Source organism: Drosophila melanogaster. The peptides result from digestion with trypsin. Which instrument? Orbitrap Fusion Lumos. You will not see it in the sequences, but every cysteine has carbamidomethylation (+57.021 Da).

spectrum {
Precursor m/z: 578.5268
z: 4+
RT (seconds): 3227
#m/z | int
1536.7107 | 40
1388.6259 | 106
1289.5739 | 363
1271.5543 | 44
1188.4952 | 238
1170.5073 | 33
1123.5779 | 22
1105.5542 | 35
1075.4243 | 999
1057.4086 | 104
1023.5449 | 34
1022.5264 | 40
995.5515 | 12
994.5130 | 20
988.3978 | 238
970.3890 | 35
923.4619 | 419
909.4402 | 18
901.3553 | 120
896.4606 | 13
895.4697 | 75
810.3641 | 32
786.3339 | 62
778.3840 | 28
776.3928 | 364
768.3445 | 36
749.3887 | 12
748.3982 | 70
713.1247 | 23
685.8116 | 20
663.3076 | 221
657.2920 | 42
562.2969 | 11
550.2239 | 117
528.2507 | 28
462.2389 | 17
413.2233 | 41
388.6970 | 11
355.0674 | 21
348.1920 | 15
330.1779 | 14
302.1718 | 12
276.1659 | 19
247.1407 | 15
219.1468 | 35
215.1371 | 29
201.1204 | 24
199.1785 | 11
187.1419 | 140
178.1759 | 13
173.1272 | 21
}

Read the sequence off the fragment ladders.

Precursor at m/z 578.5268 and 4+, hence neutral mass 2310.078 Da.

y series | from C-terminus | start H2O + H+ (19.018):
y2 276.1659: +257.1481 = a gap that may be E + K, or R + T (this step gives no order)
y3 413.2233: +137.0574 = H
y4 528.2507: +115.0274 = D
y5 657.2920: +129.0413 = E
y6 786.3339: +129.0419 = E
y7 901.3553: +115.0214 = D
y8 988.3978: +87.0425 = S
y9 1075.4243: +87.0265 = S
y10 1188.4952: +113.0709 = L/I
y12 1388.6259: +200.1307 = a gap that may be L/I + S, or T + V (this step gives no order)
Interval from the last y ion to the full peptide (MH+): 922.46 = an unassigned stretch

Beginning at a proton (1.007), read the b ions from the N-terminus:
b(n) 550.2239: +549.2166 = an unassigned stretch
b(n) 663.3076: +113.0837 = L/I
b(n) 776.3928: +113.0852 = L/I
b(n) 923.4619: +147.0691 = F
b(n) 1022.5264: +99.0645 = V
b(n) 1123.5779: +101.0515 = T

What the steps support is [gap 549.2166]LLFVTLSSDEEDH[gap 257.1481]; they leave the rest open. L is written for L/I.

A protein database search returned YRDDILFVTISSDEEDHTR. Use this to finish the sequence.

YRDD accounts for the 549.2166 gap (calc. 549.218).
TR accounts for the 257.1481 gap (calc. 257.149).
Calculated mass 2310.076 Da; observed 2310.078 Da.

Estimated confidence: near certain
Identified fragments: 1075.4243 y9, 923.4619 b7, 776.3928 b6, 1289.5739 y11, 1188.4952 y10, 988.3978 y8, 663.3076 b5, 187.1419 internal-TI-CO, 901.3553 y7, 550.2239 b4, 1388.6259 y12, 1057.4086 y9-H2O, 895.4697 a7, 748.3982 a6, 786.3339 y6, 1271.5543 y11-H2O, 657.2920 y5, 413.2233 y3, 1022.5264 b8, 768.3445 y13++, 970.3890 y8-H2O, 1105.5542 b9-H2O, 1170.5073 y10-H2O, 215.1371 internal-TI, 528.2507 y4, 1123.5779 b9, 685.8116 y12-H2O++, 276.1659 y2, 462.2389 b7++, 348.1920 internal-FVT, 330.1779 internal-FVT-H2O, 302.1718 internal-TIS, 562.2969 b9++, 388.6970 b6++